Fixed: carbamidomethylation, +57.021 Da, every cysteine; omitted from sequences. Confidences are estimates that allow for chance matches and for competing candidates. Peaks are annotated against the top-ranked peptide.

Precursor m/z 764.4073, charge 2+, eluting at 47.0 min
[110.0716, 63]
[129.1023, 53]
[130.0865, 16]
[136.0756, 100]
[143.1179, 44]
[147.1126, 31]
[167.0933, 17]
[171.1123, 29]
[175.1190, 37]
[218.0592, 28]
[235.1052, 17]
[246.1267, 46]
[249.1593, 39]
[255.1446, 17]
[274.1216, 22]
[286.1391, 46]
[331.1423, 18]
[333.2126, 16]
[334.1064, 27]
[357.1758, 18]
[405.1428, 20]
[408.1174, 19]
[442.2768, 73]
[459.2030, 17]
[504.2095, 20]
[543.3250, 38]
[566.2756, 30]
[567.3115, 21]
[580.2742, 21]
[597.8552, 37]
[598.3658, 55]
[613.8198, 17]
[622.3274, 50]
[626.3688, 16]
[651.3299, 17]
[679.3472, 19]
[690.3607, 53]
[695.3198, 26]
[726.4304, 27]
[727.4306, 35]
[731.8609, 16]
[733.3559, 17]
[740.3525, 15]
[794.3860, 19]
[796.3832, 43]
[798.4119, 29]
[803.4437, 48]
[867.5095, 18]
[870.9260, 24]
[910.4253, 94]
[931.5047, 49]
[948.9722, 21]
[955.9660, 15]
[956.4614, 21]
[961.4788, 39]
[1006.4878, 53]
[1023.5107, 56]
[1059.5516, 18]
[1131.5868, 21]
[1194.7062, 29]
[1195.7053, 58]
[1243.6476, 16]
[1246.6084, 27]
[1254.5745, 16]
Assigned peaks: y(1) (175.1190) | y(4) (442.2768) | y(5) (543.3250) | y(6) (690.3607) | y(7) (803.4437) | y(8) (931.5047) | y(9) (1059.5516) | y(11) (1243.6476) | y(11) 2+ (622.3274) | y(13) 2+ (679.3472) | b(2) (171.1123) | y(8)-CH4SO (867.5095) | y(11)-NH3 2+ (613.8198) | b(7)-NH3 (580.2742) | a(2) (143.1179)
Possible peptides: {"GIGGPSQQIM(ox)TPGIR": 0.90}
Chemical formula: C64H110N20O21S; Mass error: +8.2 ppm; Intensity explained: 26%; Cleavages seen: 9 of 14; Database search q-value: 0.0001; Measured neutral mass: 1526.800 Da
Looks chimeric with: VADAM(ox)INGGDSFSVK, 2+, precursor 763.86. Ions: y(1) (147.1126) | b(3) (286.1391) | y(3) (333.2126) | b(4) (357.1758) | b(5) (504.2095) | y(5) (567.3115) | y(8) (796.3832) | y(9) (910.4253) | y(10) (1023.5107)

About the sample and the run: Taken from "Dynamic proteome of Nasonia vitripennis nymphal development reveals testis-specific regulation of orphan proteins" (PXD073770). Sample species: Nasonia vitripennis. Digest: trypsin. The spectra were recorded on Q Exactive HF.